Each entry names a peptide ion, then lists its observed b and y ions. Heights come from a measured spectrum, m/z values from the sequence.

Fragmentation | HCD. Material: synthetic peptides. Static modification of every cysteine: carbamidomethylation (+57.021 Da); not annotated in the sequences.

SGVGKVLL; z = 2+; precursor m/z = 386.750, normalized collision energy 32
[132.1019]=71 y1
[145.0608]=73 b2
[244.1292]=19 b3
[245.1860]=21 y2
[301.1506]=9 b4
[314.7232]=6 y6²⁺
[344.2544]=7 y3
[429.2456]=26 b5
[472.3493]=14 y4
[528.3140]=69 b6
[529.3708]=100 y5
[628.4392]=13 y6
[641.3981]=22 b7
[685.4607]=8 y7

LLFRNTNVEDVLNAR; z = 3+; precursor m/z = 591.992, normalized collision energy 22
[175.1190]=4 y1
[227.1754]=27 b2
[237.1452]=1 y4²⁺
[246.1561]=6 y2
[286.6794]=5 y5²⁺
[344.1928]=5 y6²⁺
[360.1990]=36 y3
[408.7141]=10 y7²⁺
[430.2429]=38 b7²⁺
[458.2484]=12 y8²⁺
[473.2831]=80 y4
[479.7771]=40 b8²⁺
[544.2984]=28 b9²⁺
[572.3515]=31 y5
[601.8118]=58 b10²⁺
[644.3879]=1 b5
[651.3461]=19 b11²⁺
[687.3784]=100 y6
[700.8657]=4 y12²⁺
[707.8881]=4 b12²⁺
[745.4355]=7 b6
[774.3999]=88 y13²⁺
[800.4281]=2 b14²⁺
[816.4210]=91 y7
[830.9419]=11 y14²⁺
[859.4785]=45 b7
[915.4894]=14 y8
[958.5469]=25 b8
[1087.5895]=4 b9
[1202.6165]=12 b10

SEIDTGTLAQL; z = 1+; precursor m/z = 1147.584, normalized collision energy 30
[217.0819]=100 b2
[260.1605]=36 y2
[330.1660]=57 b3
[331.1976]=25 y3
[445.1929]=38 b4
[546.2406]=43 b5
[603.2620]=16 b6
[704.3098]=93 b7
[817.3938]=41 b8
[888.4309]=33 b9

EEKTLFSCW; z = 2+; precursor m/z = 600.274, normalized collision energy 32
[205.0972]=100 y1
[365.1278]=59 y2
[452.1598]=8 y3
[488.2351]=13 b4
[601.3192]=7 b5
[748.3876]=15 b6
[835.4196]=7 b7
[941.4550]=16 y7

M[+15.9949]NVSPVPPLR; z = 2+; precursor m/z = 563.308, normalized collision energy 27
[175.1190]=3 y1
[262.0856]=45 b2
[339.7185]=3 y6²⁺
[361.1540]=60 b3
[383.2345]=2 y7²⁺
[385.2558]=4 y3
[448.1860]=22 b4
[482.3085]=55 y4
[545.2388]=2 b5
[581.3770]=2 y5
[644.3073]=10 b6
[678.4297]=81 y6
[765.4617]=100 y7
[864.5302]=22 y8
[978.5731]=4 y9

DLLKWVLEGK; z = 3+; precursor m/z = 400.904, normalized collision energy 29
[147.1128]=23 y1
[204.1343]=96 y2
[223.6341]=9 y4²⁺
[229.1183]=45 b2
[333.1768]=57 y3
[342.2024]=16 b3
[430.2554]=32 y7²⁺
[446.2609]=100 y4
[470.2973]=9 b4
[486.7975]=10 y8²⁺
[545.3293]=38 y5
[656.3766]=32 b5
[731.4086]=92 y6
[755.4450]=8 b6
[859.5036]=7 y7

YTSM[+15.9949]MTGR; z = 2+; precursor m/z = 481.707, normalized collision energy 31
[175.1190]=6 y1
[232.1404]=9 y2
[265.1183]=26 b2
[306.1356]=7 y5²⁺
[333.1881]=19 y3
[349.6516]=10 y6²⁺
[352.1503]=1 b3
[400.1755]=5 y7²⁺
[464.2286]=28 y4
[611.2640]=21 y5
[698.2960]=100 y6
[799.3437]=36 y7

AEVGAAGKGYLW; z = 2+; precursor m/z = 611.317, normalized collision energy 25
[201.0870]=84 b2
[205.0972]=72 y1
[300.1554]=21 b3
[318.1812]=27 y2
[357.1768]=9 b4
[428.2140]=12 b5
[452.7298]=4 b10²⁺
[499.2511]=12 b6
[511.2769]=24 y10²⁺
[538.2660]=2 y4
[666.3610]=5 y5
[723.3824]=42 y6
[794.4196]=51 y7
[865.4567]=26 y8
[904.4523]=47 b10
[922.4781]=100 y9
[1017.5364]=73 b11
[1021.5466]=43 y10

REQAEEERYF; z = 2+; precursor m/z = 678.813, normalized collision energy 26
[166.0863]=6 y1
[286.1510]=9 b2
[329.1496]=13 y2
[414.2096]=3 b3
[485.2507]=30 y3
[514.7414]=78 b8²⁺
[596.2731]=42 b9²⁺
[614.2933]=100 y4
[743.3359]=94 y5
[872.3785]=27 y6
[943.4156]=3 y7
[1071.4741]=6 y8
[1200.5167]=10 y9

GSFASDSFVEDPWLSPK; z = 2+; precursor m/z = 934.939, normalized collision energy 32
[147.1128]=9 y1
[244.1656]=30 y2
[292.1292]=20 b3
[331.1976]=47 y3
[363.1663]=11 b4
[444.2816]=12 y4
[450.1983]=5 b5
[565.2253]=2 b6
[630.3610]=5 y5
[652.2573]=3 b7
[727.4138]=100 y6
[799.3257]=2 b8
[842.4407]=15 y7
[898.3941]=1 b9
[971.4833]=27 y8
[1070.5516]=27 y9
[1217.6201]=17 y10
[1304.6521]=14 y11
[1419.6791]=11 y12
[1506.7111]=13 y13
[1577.7482]=3 y14

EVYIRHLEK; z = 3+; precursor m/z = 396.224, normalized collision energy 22
[147.1128]=8 y1
[229.1183]=4 b2
[263.6528]=2 y4²⁺
[276.1554]=3 y2
[341.7034]=22 y5²⁺
[389.2395]=8 y3
[398.2454]=27 y6²⁺
[479.7771]=100 y7²⁺
[520.7798]=22 b8²⁺
[526.2984]=3 y4
[529.3113]=9 y8²⁺
[682.3995]=1 y5

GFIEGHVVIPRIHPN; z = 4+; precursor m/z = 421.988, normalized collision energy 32
[133.0608]=18 y1
[205.0972]=15 b2
[230.1135]=100 y2
[318.1812]=3 b3
[367.2088]=5 y6²⁺
[394.5682]=8 y10³⁺
[413.5754]=10 y11³⁺
[456.5896]=9 y12³⁺
[473.2851]=6 y8²⁺
[494.2843]=10 y13³⁺
[522.8193]=9 y9²⁺
[591.3488]=6 y10²⁺
[619.8594]=13 y11²⁺
[636.3576]=3 y5
[684.3807]=14 y12²⁺
[733.4104]=25 y6
[846.4944]=14 y7
[945.5629]=29 y8
[1044.6312]=14 y9